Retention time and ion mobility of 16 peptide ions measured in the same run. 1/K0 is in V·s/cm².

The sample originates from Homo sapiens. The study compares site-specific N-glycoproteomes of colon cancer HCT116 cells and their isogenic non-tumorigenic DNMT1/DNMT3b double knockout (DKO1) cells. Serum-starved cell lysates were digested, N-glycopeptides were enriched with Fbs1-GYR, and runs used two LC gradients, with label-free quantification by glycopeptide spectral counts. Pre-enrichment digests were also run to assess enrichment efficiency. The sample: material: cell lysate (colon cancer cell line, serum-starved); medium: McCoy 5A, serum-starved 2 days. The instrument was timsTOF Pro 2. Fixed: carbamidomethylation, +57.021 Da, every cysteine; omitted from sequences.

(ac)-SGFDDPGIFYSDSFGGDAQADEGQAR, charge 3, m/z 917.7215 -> 1/K0 1.108, RT 47.8 min
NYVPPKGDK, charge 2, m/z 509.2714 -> 1/K0 0.856, RT 5.1 min
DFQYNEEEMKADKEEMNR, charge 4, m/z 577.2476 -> 1/K0 0.898, RT 20.1 min
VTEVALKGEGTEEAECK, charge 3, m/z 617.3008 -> 1/K0 0.915, RT 15.1 min
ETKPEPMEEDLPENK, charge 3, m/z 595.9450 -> 1/K0 0.852, RT 17.6 min
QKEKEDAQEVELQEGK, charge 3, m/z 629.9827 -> 1/K0 0.864, RT 9.4 min
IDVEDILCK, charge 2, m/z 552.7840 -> 1/K0 0.884, RT 35.7 min
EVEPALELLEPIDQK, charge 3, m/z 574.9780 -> 1/K0 0.891, RT 44.5 min
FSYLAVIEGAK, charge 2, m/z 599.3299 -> 1/K0 0.937, RT 38.8 min
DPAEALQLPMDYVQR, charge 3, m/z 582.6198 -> 1/K0 0.881, RT 42.2 min
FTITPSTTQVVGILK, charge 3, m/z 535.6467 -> 1/K0 0.789, RT 41.2 min
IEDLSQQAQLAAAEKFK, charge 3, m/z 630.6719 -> 1/K0 0.942, RT 28.8 min
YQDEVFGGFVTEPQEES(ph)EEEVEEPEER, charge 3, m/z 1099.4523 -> 1/K0 1.046, RT 42.7 min
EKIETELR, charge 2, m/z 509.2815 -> 1/K0 0.885, RT 10.8 min
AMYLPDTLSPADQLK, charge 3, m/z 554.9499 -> 1/K0 0.809, RT 38.1 min
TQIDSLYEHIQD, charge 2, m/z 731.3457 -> 1/K0 1.019, RT 30.1 min